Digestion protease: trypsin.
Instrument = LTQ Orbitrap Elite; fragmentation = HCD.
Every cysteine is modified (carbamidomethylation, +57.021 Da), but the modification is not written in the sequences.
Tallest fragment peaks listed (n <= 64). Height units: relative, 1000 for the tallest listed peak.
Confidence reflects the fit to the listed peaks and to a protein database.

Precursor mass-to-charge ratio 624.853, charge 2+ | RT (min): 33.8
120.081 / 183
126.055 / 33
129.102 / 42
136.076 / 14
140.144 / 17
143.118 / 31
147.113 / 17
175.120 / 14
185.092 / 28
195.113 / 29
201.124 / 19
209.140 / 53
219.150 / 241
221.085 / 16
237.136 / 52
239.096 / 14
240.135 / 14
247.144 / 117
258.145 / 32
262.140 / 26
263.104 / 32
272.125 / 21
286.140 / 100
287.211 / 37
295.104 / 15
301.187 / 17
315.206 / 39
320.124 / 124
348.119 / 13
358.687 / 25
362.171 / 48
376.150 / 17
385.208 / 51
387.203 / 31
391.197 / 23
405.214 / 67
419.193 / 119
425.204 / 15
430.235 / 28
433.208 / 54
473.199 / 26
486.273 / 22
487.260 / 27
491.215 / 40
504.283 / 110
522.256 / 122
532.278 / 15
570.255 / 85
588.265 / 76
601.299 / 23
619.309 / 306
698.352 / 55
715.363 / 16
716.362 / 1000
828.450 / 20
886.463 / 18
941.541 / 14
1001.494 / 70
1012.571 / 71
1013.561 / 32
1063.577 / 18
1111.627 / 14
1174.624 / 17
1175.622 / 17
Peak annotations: 147.11 (y1 +K), 301.19 (y3 +GP), 430.24 (y4 +Q[Deamidated]), 715.36 (y7 +GDL), 828.45 (y8 +L), 941.54 (y9 +I), 1012.57 (y10 +A), 1111.63 (y11 +V), 237.14 (b2 +HV), 129.10 (y1-H2O), 209.14 (a2)
Hits:
* HVAILGDLQ[Deamidated]GPK (probable, 90%)
Chemical formula: C56H93N15O17
Bonds covered: 8 of 11
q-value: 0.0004
Observed mass: 1247.691 Da
Stretches of unproven order: G6-L8, G10-P11